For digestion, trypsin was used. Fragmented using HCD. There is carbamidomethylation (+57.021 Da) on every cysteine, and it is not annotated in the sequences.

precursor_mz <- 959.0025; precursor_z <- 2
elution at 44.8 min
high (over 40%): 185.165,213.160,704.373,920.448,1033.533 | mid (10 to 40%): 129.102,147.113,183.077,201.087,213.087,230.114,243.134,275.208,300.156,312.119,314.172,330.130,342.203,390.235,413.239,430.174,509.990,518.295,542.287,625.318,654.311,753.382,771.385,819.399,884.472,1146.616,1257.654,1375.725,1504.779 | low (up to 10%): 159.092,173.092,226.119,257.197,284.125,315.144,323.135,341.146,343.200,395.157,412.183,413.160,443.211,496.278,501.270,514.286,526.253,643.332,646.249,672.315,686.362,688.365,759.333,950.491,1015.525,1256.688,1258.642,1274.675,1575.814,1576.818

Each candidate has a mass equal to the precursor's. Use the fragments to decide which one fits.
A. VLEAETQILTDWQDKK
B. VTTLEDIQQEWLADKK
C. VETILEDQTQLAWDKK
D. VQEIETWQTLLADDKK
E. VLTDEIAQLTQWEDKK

(A)

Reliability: 0.99
Identified fragments: {"y1": 147.113, "y2": 275.208, "y3": 390.235, "y4": 518.295, "y5": 704.373, "y6": 819.399, "y7": 920.448, "y8": 1033.533, "y9": 1146.616, "y10": 1274.675, "y11": 1375.725, "y11^2": 688.365, "y12": 1504.779, "y13": 1575.814, "b2": 213.160, "b3": 342.203, "b4": 413.239, "b5": 542.287, "b6": 643.332, "b7": 771.385, "b8": 884.472, "y1-H2O": 129.102, "y2-H2O": 257.197, "y4-NH3": 501.270, "y5-H2O": 686.362, "y8-H2O": 1015.525, "y10-NH3": 1257.654, "b6-H2O": 625.318, "b7-H2O": 753.382, "a2": 185.165, "a5": 514.286, "p-NH3^2": 950.491, "internal-EA-CO": 173.092, "internal-EA-H2O": 183.077, "internal-EA": 201.087, "internal-TQ": 230.114, "internal-LE": 243.134, "internal-EAE-H2O": 312.119, "internal-LEA": 314.172, "internal-WQ": 315.144, "internal-EAE": 330.130, "internal-TQI": 343.200, "internal-DWQ": 430.174, "internal-LEAE": 443.211, "W immonium": 159.092, "y13 isotope": 1576.818}